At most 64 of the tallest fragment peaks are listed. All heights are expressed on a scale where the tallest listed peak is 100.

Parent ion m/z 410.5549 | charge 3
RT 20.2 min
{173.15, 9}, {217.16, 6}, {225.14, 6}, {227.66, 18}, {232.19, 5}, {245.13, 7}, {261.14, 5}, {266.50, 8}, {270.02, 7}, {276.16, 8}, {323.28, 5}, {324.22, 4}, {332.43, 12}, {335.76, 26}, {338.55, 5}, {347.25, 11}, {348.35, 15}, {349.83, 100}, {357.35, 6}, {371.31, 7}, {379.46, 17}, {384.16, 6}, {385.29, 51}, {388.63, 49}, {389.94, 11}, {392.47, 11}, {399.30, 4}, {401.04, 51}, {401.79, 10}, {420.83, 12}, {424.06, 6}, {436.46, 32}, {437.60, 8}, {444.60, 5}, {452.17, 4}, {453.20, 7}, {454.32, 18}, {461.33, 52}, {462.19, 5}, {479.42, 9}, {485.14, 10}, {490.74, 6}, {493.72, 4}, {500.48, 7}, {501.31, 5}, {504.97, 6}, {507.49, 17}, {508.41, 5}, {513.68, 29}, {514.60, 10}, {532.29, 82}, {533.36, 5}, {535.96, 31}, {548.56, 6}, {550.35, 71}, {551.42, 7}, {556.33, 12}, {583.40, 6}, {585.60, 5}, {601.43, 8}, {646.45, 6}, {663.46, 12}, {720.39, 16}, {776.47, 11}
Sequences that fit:
1) PKIDPFAAENK 99%
Elemental formula: C56H88N14O17 | Calculated mass: 1228.6452 Da | Mass error: -1.9 ppm | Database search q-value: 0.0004 | Protein: Aldehyde ferredoxin oxidoreductase family protein (FXB42_01365, A0A5D0WVH4) | Protein's organism: Acetobacterium wieringae | Precursor neutral mass: 1228.643 Da | Peptide ends: one end was not made by the enzyme | Order not shown by the fragments: P1-D4, P5-F6, N10-K11
Peak labels: 227.66 is b4(2+); 261.14 is y2; 349.83 is b6(2+); 385.29 is b7(2+); 388.63 is y7(2+); 420.83 is b8(2+); 454.32 is b4; 461.33 is y4; 462.19 is y4 13C; 532.29 is y5; 776.47 is y7

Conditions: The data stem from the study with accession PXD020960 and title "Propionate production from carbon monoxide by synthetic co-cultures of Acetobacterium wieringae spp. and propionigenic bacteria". The study's record names Acetobacterium wieringae and Anaerotignum neopropionicum DSM 3847. The proteins had been digested by trypsin. Spectra were acquired by CID fragmentation; the instrument was LTQ Orbitrap. The fragment scans are low resolution (about ±0.5 m/z).